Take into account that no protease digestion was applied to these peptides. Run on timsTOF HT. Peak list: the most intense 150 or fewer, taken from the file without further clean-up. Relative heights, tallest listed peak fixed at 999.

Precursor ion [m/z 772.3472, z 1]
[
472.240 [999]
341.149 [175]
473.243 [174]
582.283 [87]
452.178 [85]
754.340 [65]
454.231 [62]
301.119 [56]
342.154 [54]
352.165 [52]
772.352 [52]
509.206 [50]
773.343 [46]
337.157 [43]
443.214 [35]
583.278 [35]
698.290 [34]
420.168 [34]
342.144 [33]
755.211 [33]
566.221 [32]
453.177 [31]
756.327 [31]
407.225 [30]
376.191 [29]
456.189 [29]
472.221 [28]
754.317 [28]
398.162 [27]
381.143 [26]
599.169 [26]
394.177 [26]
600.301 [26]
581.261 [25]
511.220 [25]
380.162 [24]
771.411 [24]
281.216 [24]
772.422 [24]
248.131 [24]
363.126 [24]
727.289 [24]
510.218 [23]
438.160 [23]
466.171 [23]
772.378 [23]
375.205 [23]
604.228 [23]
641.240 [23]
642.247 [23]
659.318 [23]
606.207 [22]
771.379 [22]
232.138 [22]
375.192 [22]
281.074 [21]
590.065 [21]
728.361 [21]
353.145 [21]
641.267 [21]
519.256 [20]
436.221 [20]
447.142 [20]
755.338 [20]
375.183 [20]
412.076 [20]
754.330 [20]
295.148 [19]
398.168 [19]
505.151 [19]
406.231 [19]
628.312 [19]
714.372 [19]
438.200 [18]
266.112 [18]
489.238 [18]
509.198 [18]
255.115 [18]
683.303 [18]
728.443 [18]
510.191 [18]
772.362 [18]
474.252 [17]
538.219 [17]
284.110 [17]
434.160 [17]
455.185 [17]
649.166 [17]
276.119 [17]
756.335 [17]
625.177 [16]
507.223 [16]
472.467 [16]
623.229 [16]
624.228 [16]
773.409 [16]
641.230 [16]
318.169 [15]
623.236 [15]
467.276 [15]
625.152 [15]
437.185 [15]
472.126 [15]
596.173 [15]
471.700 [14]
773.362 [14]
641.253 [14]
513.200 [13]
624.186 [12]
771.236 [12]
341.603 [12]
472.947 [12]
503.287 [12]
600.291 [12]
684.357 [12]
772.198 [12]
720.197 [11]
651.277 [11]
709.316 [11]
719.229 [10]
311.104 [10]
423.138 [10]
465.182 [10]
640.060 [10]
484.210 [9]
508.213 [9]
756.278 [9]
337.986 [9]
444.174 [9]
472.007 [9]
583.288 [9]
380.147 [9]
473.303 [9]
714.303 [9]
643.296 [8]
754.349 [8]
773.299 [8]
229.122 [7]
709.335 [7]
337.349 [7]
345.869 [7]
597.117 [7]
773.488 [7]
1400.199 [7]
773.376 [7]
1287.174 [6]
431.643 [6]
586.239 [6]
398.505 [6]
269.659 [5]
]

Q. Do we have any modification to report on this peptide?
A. Negative.

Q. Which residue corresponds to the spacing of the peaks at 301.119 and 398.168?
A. Spacing 97.049 -> proline (P), residue mass 97.053.

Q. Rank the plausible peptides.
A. GDQPGADL - near certain, 98%

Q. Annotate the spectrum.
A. 301.119 [b(3)+] | 318.169 [y(3)+] | 341.149 [DQP internal] | 342.154 [DQP internal isotope] | 375.192 [y(4)+] | 380.162 [b(4)-H2O+] | 381.143 [b(4)-NH3+] | 398.168 [b(4)+] | 437.185 [b(5)-H2O+] | 438.160 [b(5)-NH3+] | 454.231 [y(5)-H2O+] | 455.185 [b(5)+] | 472.240 [y(5)+] | 473.243 [y(5)+ isotope] | 508.213 [b(6)-H2O+] | 509.198 [b(6)-NH3+] | 582.283 [y(6)-H2O+] | 583.278 [y(6)-NH3+] | 583.288 [y(6)-H2O+ isotope] | 600.301 [y(6)+] | 623.236 [b(7)-H2O+] | 624.228 [b(7)-NH3+] | 641.253 [b(7)+] | 698.290 [y(7)-NH3+] | 754.340 [prec-H2O+] | 755.338 [prec-H2O+ isotope] | 756.335 [prec-H2O+ 2nd isotope] | 772.352 [prec+]

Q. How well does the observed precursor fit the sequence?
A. Against the calculated m/z of 772.3472, the error is 0.0 ppm.

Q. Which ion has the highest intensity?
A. The peak at m/z 472.240 comes from y(5)+, that is, the last 5 residues (PGADL), charge 1+.